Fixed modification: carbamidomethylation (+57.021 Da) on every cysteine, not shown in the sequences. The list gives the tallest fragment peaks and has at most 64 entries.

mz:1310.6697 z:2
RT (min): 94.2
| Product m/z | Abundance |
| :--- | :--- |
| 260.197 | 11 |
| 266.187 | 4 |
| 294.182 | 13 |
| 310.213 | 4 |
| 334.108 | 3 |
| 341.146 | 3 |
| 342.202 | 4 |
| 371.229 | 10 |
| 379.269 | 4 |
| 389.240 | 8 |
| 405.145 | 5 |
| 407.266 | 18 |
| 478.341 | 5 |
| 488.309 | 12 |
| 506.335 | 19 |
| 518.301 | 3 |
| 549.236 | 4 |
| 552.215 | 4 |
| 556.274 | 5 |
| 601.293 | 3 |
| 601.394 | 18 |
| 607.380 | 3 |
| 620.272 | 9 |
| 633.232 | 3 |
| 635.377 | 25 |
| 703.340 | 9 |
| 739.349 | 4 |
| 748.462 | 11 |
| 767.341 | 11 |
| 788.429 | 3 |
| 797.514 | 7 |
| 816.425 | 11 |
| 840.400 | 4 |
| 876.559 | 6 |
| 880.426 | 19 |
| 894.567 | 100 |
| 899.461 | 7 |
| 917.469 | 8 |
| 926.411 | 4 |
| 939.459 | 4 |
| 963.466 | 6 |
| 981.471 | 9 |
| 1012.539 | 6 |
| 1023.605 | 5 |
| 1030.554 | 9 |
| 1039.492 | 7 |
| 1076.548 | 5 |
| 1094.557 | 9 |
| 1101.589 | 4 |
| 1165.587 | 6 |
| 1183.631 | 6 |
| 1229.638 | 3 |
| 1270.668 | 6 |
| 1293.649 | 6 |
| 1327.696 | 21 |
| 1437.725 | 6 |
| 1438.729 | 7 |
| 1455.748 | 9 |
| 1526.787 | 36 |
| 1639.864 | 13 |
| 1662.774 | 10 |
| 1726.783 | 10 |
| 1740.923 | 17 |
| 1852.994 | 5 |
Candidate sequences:
  SKGM(ox)EAFLTIAQGSCEPPVLVELK, 0.99
Molecular formula: C115H190N28O37S2 | Calculated mass: 2619.3288 Da | Cleavages seen: 17 of 23 | Protein match: Cytosol aminopeptidase domain-containing protein (g.27273, A0A1B6GLC1) | Residues whose order the peaks leave open: S1-E5, P18-V19, L23-K24
Ion assignments: 260.197 (y2); 294.182 (int(PPV)); 310.213 (int(PVL)); 334.108 (int(GM(ox)E)); 342.202 (int(LVE)); 371.229 (y3-H2O); 389.240 (y3); 405.145 (int(GM(ox)EA)); 407.266 (int(PPVL)); 488.309 (y4); 506.335 (int(PPVLV)); 549.236 (b5); 556.274 (b6-CH4SO); 601.394 (y5); 620.272 (b6); 635.377 (int(PPVLVE)); 703.340 (b7-CH4SO); 739.349 (a7); 767.341 (b7); 797.514 (y7); 816.425 (b8-CH4SO); 876.559 (y8-H2O); 880.426 (b8); 894.567 (y8); 917.469 (b9-CH4SO); 963.466 (b9-H2O); 981.471 (b9); 1023.605 (y9); 1030.554 (b10-CH4SO); 1076.548 (b10-H2O); 1094.557 (b10); 1101.589 (b11-CH4SO); 1165.587 (b11); 1183.631 (y10); 1270.668 (y11); 1293.649 (b12); 1327.696 (y12); 1438.729 (y13-NH3); 1455.748 (y13); 1526.787 (y14); 1639.864 (y15); 1662.774 (b16-CH4SO); 1726.783 (b16); 1740.923 (y16)

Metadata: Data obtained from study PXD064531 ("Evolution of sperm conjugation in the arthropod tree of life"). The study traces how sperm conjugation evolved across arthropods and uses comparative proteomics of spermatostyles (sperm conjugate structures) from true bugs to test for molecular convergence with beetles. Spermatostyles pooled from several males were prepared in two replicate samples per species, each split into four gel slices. Proteolytic enzyme: trypsin. The experiment used Orbitrap Fusion Lumos as its mass spectrometer.